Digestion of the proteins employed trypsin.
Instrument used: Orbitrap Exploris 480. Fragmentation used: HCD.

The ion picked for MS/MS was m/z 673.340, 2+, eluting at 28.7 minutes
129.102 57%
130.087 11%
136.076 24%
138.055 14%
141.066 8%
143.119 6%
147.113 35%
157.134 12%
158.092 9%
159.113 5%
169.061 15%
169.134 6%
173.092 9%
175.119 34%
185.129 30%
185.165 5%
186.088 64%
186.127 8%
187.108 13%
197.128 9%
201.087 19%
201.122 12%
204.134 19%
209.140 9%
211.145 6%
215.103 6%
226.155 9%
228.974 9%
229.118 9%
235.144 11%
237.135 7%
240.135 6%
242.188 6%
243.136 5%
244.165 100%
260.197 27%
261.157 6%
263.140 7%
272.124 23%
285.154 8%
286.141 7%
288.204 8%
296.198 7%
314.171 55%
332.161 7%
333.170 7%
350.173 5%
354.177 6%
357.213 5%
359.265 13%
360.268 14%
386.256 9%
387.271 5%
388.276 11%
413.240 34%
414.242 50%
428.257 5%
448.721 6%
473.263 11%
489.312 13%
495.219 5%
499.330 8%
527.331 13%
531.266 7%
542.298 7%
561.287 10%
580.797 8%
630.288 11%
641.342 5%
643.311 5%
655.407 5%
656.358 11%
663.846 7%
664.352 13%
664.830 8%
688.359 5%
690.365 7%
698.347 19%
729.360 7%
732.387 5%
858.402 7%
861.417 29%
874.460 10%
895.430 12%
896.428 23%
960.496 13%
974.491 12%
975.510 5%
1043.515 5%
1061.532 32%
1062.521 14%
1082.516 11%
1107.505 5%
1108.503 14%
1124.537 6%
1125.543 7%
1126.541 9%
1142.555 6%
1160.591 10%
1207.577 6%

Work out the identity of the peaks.
147.113 y1 | 204.134 y2 | 561.287 y5 | 698.347 y6 | 861.417 y7 | 974.491 y8 | 1061.532 y9 | 531.266 y9²⁺ | 1160.591 y10 | 580.797 y10²⁺ | 186.088 b2 | 285.154 b3 | 1142.555 b10 | 129.102 y1-H2O | 130.087 y1-NH3 | 187.108 y2-NH3 | 1043.515 y9-H2O | 169.061 b2-NH3 | 354.177 b4-H2O | 896.428 b8-H2O | 448.721 b8-H2O²⁺ | 1124.537 b10-H2O | 158.092 a2 | 664.830 precursor-NH3²⁺ | 286.141 internal VEG | 495.219 internal HEVE | 136.076 imm Y | 1125.543 b10-H2O M+1 | 1126.541 b10-H2O M+2

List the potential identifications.
ANVSLYHEVEGK - confident, 99%

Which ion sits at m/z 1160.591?
The signal at m/z 1160.591 is annotated y10: the last 10 residues (VSLYHEVEGK), charge 1+.

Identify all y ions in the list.
y1, y2, y5, y6, y7, y8, y9 and y10.

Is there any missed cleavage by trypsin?
Missed cleavages: none.